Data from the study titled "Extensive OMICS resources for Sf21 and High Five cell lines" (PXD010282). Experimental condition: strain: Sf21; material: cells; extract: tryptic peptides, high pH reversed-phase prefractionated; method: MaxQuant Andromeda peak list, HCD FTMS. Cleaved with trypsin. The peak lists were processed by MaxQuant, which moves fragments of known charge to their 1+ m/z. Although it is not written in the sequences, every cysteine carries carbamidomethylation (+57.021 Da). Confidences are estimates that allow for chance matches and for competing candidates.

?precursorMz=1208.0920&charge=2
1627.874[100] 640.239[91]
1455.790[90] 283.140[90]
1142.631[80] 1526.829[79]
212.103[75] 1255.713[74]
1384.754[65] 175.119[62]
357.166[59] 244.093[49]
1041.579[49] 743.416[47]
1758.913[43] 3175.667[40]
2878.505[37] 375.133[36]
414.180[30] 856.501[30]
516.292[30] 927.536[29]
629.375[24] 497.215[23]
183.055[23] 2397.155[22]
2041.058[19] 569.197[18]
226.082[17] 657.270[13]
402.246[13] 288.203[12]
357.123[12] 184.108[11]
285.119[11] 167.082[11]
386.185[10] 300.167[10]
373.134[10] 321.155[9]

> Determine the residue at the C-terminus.
R, that is, arginine.

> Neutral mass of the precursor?
Multiplying (m/z − 1.00728) by 2 gives a neutral mass of 2414.169 Da.

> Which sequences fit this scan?
QDMPNAMTAAELTNALNLNNLR, 0.99

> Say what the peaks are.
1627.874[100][y15] 640.239[91][b6-NH3]
1455.790[90][y13] 283.140[90][internal-PNA]
1142.631[80][y10] 1526.829[79][y14]
212.103[75][internal-PN] 1255.713[74][y11]
1384.754[65][y12] 175.119[62][y1]
357.166[59][n/a] 244.093[49][b2]
1041.579[49][y9] 743.416[47][y6]
1758.913[43][y16] 3175.667[40][n/a]
2878.505[37][n/a] 375.133[36][b3]
414.180[30][internal-MPNA] 856.501[30][y7]
516.292[30][y4] 927.536[29][y8]
629.375[24][y5] 497.215[23][n/a]
183.055[23][n/a] 2397.155[22][n/a]
2041.058[19][y19] 569.197[18][b5-NH3]
226.082[17][b2-H2O] 657.270[13][b6]
402.246[13][y3] 288.203[12][y2]
357.123[12][b3-H2O] 184.108[11][internal-PN-CO]
285.119[11][n/a] 167.082[11][n/a]
386.185[10][n/a] 300.167[10][n/a]
373.134[10][n/a] 321.155[9][n/a]

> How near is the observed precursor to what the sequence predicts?
The calculated value is m/z 1208.0914, and the resulting error is +0.5 ppm.

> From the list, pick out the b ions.
b2, b3 and b6.

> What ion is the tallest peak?
m/z 1627.874 is labelled y15, which refers to the last 15 residues (TAAELTNALNLNNLR), charge 1+.

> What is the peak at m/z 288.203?
Identity of m/z 288.203: y2 - the last 2 residues (LR), charge 1+.